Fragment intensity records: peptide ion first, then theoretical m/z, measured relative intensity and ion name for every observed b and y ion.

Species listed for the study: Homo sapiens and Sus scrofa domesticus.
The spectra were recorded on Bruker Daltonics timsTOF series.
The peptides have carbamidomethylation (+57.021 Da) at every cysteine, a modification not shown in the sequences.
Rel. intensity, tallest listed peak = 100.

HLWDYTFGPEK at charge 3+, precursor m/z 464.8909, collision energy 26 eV
251.150 20 b_2
373.208 100 y_3
430.230 65 y_4
437.230 46 b_3
552.257 52 b_4
577.298 99 y_5
678.346 31 y_6
715.320 28 b_5
816.367 45 b_6

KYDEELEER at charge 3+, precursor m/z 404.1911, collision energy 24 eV
304.162 63 y_2
407.193 34 b_3
433.204 100 y_3
536.235 72 b_4
546.288 65 y_4
665.278 54 b_5
675.331 58 y_5
778.362 8 b_6

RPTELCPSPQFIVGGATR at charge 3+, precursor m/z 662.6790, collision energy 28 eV
355.209 14 b_3
404.225 100 y_4
461.247 56 y_5
471.229 49 b_8²⁺
523.293 98 y_10²⁺
560.315 79 y_6
597.336 86 b_5
615.336 85 y_12²⁺
657.319 91 b_11²⁺
673.399 38 y_7
713.861 64 b_12²⁺
757.366 49 b_6
763.395 36 b_13²⁺
820.468 72 y_8
941.451 68 b_8
1045.579 57 y_10

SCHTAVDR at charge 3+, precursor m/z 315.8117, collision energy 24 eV
290.146 7 y_2
349.683 10 y_6²⁺
385.129 13 b_3
389.214 32 y_3
460.251 33 y_4
486.177 9 b_4
557.214 5 b_5
561.299 100 y_5
698.358 7 y_6

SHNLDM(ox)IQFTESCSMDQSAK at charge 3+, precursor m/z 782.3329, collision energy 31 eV
305.182 34 y_3
357.647 50 b_6²⁺
383.674 64 y_7²⁺
414.189 31 b_7²⁺
433.241 28 y_4
478.219 70 b_8²⁺
507.205 52 y_9²⁺
548.267 14 y_5
551.753 59 b_9²⁺
567.252 37 b_5
602.277 100 b_10²⁺
622.250 45 y_11²⁺
666.798 33 b_11²⁺
679.308 52 y_6
695.784 36 y_12²⁺
710.314 73 b_12²⁺
714.288 30 b_6
759.814 36 y_13²⁺
766.340 30 y_7
790.329 38 b_13²⁺
827.372 19 b_7
833.845 73 b_14²⁺
926.371 50 y_8
955.430 29 b_8
1013.403 42 y_9
1020.908 28 b_17²⁺
1102.499 23 b_9
1142.445 38 y_10
1243.493 35 y_11

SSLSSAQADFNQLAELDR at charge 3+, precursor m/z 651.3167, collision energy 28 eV
403.230 67 y_3
462.219 56 b_5
532.273 68 y_4
533.257 63 b_6
603.310 100 y_5
646.318 86 y_11²⁺
661.315 67 b_7
716.394 96 y_6
745.865 84 y_13²⁺
832.897 77 y_15²⁺
844.452 44 y_7
847.379 60 b_9
932.955 11 y_17²⁺
958.495 86 y_8
1108.491 52 b_11
1220.591 36 y_10